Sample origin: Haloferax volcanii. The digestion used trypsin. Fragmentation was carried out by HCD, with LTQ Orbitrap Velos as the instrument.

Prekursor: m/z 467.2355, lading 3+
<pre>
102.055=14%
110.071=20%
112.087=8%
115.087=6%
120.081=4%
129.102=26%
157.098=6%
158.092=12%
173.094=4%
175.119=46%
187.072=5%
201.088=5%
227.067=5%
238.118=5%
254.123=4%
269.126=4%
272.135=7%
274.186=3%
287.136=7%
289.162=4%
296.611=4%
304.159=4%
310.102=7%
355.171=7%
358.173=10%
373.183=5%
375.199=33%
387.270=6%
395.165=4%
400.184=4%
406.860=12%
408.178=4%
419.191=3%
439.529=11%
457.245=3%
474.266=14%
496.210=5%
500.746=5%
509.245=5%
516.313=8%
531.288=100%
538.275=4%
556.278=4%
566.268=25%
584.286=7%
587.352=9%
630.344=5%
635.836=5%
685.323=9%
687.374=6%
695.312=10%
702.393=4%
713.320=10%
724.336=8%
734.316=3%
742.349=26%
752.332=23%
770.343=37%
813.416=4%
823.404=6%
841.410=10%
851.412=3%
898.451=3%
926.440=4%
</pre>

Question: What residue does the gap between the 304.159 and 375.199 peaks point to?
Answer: The spacing comes out at 71.040. That corresponds to alanine (A), residue mass 71.037.

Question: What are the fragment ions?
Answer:
y_1 175.119
y_2 304.159
y_3 375.199
y_4 474.266
y_5 531.288
y_7 687.374
y_13^2 635.836
b_3 373.183
b_6 584.286
b_7 713.320
b_8 770.343
b_10 926.440
y_1-NH3 158.092
y_2-NH3 287.136
y_3-NH3 358.173
y_4-NH3 457.245
b_3-H2O 355.171
b_5-H2O 509.245
b_6-H2O 566.268
b_7-H2O 695.312
b_8-H2O 752.332
b_9-H2O 851.412
a_1 102.055
a_7 685.323
a_8 742.349
int(GV-CO) 129.102
int(GV) 157.098
int(AE-CO) 173.094
int(GE) 187.072
int(AE) 201.088
imm. R-NH3 112.087

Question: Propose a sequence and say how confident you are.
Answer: ESRPGGEGVGVAER
Match confidence: near certain, 99%

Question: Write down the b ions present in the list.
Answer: b3, b6, b7, b8 and b10.

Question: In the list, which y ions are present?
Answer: y1, y2, y3, y4, y5, y7 and y13.

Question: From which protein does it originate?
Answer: NUDIX domain-containing protein (JK351_12485, A0A8T5C3S2), residues 264 to 277 (not unique: other genes encoding it, 3).